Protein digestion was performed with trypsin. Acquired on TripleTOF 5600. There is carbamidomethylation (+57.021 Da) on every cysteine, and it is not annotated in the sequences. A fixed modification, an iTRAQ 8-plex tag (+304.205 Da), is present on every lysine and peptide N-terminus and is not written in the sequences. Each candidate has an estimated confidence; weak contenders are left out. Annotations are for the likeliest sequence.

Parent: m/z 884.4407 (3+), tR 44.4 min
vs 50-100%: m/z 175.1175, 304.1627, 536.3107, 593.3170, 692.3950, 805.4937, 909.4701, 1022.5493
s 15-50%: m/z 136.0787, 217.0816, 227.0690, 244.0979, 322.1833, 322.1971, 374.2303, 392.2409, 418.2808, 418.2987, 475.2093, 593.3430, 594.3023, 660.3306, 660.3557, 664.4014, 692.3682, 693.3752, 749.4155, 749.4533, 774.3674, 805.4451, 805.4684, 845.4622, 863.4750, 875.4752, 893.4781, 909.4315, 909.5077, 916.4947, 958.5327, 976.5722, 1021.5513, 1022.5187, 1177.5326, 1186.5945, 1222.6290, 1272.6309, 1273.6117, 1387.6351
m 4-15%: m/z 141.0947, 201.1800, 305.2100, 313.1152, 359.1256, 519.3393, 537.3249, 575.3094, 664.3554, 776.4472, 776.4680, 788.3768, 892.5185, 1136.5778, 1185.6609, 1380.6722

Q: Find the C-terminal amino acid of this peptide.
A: Arginine (R)

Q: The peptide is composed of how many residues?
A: 20 amino acid residues.

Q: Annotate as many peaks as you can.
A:
- 593.3170: b3
- 692.3950: b4
- 909.4701: y7
- 175.1175: y1
- 536.3107: y4
- 1022.5493: y8
- 1021.5513: b7
- 805.4684: b5
- 392.2409: b1
- 1272.6309: y10
- 322.1833: y2
- 749.4155: y6
- 875.4752: b6-NH3
- 305.2100: cleaved tag
- 892.5185: b6
- 1136.5778: b8
- 575.3094: b3-H2O

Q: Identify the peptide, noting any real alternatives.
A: {"SSNVLSEDQDSYLCNVTLFR": "99%"}

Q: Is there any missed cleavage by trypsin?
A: None.

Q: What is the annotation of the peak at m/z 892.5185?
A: Ion b6 is the peak at m/z 892.5185: the first 6 residues (SSNVLS), charge 1+.